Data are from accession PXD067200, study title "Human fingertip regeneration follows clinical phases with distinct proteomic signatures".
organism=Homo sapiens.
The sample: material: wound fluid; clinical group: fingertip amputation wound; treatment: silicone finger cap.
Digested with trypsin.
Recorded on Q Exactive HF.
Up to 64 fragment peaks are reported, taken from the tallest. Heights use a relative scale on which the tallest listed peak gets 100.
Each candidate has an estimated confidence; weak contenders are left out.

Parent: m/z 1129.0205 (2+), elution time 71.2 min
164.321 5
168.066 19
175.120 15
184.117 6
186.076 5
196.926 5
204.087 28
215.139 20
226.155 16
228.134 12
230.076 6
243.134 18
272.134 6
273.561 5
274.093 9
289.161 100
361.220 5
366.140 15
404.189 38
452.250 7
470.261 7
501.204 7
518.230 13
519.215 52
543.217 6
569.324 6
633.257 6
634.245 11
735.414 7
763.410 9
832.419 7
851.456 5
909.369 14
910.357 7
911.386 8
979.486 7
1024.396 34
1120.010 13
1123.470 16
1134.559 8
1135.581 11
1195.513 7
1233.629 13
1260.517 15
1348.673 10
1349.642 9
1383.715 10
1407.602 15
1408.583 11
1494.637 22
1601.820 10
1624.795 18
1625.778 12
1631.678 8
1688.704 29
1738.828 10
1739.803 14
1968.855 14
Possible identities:
#1 EIINVGHSFHVN[+0.9840]FEDNDNR (moderate, 70%)
#2 EIINVGHSFHVNFEDN[+0.9840]DNR (very low, 25%)
Too few site-determining ions to place the modification firmly.
Organism: Homo sapiens | Observed mass: 2256.026 Da
Peak assignments (top candidate): 175.12 [y1], 289.16 [y2], 404.19 [y3], 518.23 [y4], 633.26 [y5], 909.37 [y7], 1024.40 [y8], 1123.47 [y9], 1260.52 [y10], 1407.60 [y11], 1494.64 [y12], 1631.68 [y13], 1688.70 [y14], 243.13 [b2], 470.26 [b4], 569.32 [b5], 763.41 [b7], 1134.56 [b10], 1233.63 [b11], 1348.67 [b12], 1624.80 [b14], 1739.80 [b15], 1968.86 [b17], 272.13 [y2-NH3], 501.20 [y4-NH3], 452.25 [b4-H2O], 832.42 [b8-H2O], 979.49 [b9-H2O], 215.14 [a2], 735.41 [a7], 1120.01 [precursor-H2O²⁺], 228.13 [internal IN], 230.08 [internal DN]